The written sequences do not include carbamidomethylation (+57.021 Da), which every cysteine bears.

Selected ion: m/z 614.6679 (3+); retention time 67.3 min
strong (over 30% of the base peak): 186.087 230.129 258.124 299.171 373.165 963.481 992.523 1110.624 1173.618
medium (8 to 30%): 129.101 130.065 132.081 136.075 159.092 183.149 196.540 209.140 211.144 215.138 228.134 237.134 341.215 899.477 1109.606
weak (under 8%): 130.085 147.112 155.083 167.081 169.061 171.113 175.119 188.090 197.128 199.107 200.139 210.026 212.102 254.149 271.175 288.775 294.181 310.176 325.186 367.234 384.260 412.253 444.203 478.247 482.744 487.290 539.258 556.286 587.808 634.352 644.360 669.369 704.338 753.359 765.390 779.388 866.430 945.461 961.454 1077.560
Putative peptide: AWANLLPLPSVEEM(+15.99)KK (strong)
Modified residues: oxidation on M14; Elemental formula: C84H136N20O24S; Monoisotopic mass: 1840.9757 Da; Mass error: +3.3 ppm; Protein match: Thiol-specific monooxygenase (SMACR_02604, A0A8S9A3D5); Protein's organism: Sordaria macrospora; Stretches of unproven order: A1-W2, A3-L5, P7-L8, V11-K15
Fragment annotation:
- y1, 147.11
- y6, 779.39
- y7, 866.43
- y8, 963.48
- y10, 1173.62
- b2, 258.12
- b5, 556.29
- b6, 669.37
- y1-H2O, 129.10
- y1-NH3, 130.09
- y4-CH4SO, 487.29
- y8-CH4SO, 899.48
- y8-H2O, 945.46
- b5-NH3, 539.26
- a2, 230.13
- internal-ANL, 299.17
- internal-NLL, 341.22
- internal-ANLL, 412.25
- imm. W, 159.09

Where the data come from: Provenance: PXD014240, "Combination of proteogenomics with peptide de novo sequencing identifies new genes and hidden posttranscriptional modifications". organism=Sordaria macrospora. Sample details: strain: R19027 (wild type); genotype: wild type; genome: PRJNA391581; material: mycelium; time: 7 days; medium: BMM liquid medium; method: trypsin digestion, pH 8. Digestion enzyme: trypsin.